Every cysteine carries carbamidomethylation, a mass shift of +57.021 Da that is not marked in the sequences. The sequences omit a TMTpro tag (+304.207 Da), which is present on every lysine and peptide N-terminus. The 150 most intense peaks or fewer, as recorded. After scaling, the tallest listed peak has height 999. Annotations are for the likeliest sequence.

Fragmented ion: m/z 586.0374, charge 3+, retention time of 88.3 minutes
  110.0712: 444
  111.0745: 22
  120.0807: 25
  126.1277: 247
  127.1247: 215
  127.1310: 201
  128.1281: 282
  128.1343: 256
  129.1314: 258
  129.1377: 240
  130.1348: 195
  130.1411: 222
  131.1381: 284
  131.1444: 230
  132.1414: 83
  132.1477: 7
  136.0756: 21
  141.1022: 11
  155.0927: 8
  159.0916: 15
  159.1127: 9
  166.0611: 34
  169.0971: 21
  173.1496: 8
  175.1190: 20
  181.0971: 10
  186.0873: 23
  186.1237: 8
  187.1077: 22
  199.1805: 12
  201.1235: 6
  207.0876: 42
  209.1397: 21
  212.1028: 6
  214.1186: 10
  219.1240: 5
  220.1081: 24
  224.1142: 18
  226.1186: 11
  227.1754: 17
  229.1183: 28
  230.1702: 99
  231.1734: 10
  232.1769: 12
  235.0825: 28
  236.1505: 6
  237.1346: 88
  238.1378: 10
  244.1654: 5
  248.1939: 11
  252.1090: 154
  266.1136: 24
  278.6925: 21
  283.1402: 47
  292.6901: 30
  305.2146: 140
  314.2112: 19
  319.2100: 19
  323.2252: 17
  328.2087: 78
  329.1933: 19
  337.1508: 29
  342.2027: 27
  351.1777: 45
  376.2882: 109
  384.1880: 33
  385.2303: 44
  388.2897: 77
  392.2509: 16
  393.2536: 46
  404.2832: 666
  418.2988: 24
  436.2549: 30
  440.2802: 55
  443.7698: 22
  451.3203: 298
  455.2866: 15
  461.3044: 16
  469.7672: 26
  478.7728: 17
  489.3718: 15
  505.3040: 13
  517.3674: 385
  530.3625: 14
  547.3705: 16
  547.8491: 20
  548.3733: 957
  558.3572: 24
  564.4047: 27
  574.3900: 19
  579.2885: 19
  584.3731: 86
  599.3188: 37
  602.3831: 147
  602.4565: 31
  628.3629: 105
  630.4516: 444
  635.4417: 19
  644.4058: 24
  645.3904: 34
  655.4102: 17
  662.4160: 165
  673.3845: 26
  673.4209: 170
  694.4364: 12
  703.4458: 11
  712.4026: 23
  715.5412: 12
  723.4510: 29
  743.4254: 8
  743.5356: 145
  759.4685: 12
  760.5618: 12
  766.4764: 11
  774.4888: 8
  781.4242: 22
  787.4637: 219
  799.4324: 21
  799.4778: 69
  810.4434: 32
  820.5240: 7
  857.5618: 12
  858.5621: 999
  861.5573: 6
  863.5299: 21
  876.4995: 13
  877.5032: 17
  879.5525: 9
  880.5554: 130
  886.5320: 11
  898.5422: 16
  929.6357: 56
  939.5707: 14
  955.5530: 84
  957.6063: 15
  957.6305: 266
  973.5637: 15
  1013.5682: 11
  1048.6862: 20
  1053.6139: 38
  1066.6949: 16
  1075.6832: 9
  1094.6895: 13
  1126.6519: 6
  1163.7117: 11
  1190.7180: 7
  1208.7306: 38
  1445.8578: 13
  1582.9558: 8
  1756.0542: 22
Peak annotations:
451.32,y1 +K
548.37,y2 +P
662.42,y3 +N
799.48,y4 +H
898.54,y5 +V
1013.57,y6 +D
1126.65,y7 +L
404.28,b1 +V
517.37,b2 +L
630.45,b3 +L
743.54,b4 +L
858.56,b5 +D
957.63,b6 +V
1094.69,b7 +H
547.85,b7++
1208.73,b8 +N
530.36,y2-H2O
644.41,y3-H2O
645.39,y3-NH3
1190.72,b8-H2O
376.29,a1
489.37,a2
602.46,a3
715.54,a4
929.64,a6
1066.69,a7
199.18,LL-CO internal
201.12,LD-CO internal
209.14,VH-CO internal
212.10,NP internal
224.11,HN-CO internal
227.18,LL internal
229.12,LD internal
237.13,VH internal
252.11,HN internal
342.20,LLD internal
351.18,VHN internal
455.29,LLLD internal
110.07,immonium H
305.21,tag ion
126.13,reporter
127.12,reporter
127.13,reporter
128.13,reporter
128.13,reporter
129.13,reporter
129.14,reporter
130.13,reporter
130.14,reporter
131.14,reporter
131.14,reporter
132.14,reporter
132.15,reporter
111.07,immonium H isotope
238.14,VH internal isotope
Possible peptides:
  VLLLDVHNPK: near certain, 99%
PTMs: only the fixed ones
Monoisotopic mass: 1755.0904 Da
Error: -0.0 ppm
Matched intensity: 75%
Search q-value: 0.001
Protein: Peptidyl-prolyl cis-trans isomerase FKBP10 (Fkbp10, Q61576)
Taxon: Mus musculus
Observed mass: 1755.090 Da
Specificity: one end was not made by the enzyme
Residues the ladder does not order: none

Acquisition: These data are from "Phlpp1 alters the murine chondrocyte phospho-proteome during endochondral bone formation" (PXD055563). Species: Mus musculus. The protease here was trypsin. Instrument of acquisition: Orbitrap Fusion Lumos.